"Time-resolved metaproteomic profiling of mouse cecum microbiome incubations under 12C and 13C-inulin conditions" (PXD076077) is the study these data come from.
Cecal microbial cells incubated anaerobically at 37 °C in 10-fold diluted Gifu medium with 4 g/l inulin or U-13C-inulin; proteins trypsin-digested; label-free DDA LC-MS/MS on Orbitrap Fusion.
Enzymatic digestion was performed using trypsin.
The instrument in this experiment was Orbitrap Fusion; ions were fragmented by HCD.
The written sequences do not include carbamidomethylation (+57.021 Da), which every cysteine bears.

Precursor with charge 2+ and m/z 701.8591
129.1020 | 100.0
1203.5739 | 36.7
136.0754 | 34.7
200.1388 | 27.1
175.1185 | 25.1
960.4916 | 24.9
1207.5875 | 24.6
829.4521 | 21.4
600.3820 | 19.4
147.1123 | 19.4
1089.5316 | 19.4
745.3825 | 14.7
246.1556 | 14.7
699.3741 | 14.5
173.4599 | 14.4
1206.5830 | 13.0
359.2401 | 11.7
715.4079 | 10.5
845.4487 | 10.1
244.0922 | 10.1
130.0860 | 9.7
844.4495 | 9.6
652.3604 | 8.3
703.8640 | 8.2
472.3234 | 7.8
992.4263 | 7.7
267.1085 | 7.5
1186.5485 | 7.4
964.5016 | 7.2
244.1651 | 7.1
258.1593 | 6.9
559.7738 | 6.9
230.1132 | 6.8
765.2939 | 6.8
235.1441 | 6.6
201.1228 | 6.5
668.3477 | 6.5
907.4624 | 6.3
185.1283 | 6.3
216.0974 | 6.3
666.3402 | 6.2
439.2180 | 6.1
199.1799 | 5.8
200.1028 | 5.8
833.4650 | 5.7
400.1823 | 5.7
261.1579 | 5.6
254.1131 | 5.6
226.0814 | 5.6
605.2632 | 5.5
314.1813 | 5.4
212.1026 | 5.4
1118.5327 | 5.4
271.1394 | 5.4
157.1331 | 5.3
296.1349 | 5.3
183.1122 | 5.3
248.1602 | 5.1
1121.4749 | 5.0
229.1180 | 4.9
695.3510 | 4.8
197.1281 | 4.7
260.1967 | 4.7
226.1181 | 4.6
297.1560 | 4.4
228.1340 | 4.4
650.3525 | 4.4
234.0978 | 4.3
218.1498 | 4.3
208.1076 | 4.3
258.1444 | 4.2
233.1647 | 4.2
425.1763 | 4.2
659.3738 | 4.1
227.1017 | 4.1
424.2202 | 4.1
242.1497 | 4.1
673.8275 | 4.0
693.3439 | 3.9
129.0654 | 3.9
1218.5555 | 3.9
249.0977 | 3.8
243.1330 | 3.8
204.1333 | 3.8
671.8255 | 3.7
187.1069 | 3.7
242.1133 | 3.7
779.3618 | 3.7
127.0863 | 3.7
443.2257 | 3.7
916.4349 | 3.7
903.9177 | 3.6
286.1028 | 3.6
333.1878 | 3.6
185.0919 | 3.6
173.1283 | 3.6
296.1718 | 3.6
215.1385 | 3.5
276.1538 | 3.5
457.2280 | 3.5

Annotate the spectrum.
175.1185 y1 +R; 246.1556 y2 +A; 359.2401 y3 +I; 472.3234 y4 +L; 600.3820 y5 +Q; 715.4079 y6 +D; 829.4521 y7 +N; 960.4916 y8 +M; 1089.5316 y9 +E; 1203.5739 y10 +N; 666.3402 y11++ +K; 200.1388 b2 +AK; 314.1813 b3 +N; 443.2257 b4 +E; 1186.5485 y10-NH3; 183.1122 b2-NH3; 296.1718 b3-H2O; 297.1560 b3-NH3; 693.3439 precursor-NH3++

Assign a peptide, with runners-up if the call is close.
AKNEMNDQLIAR
Confidence: 99%

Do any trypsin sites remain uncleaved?
It contains 1, located after K2.

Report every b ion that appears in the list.
b2, b3 and b4.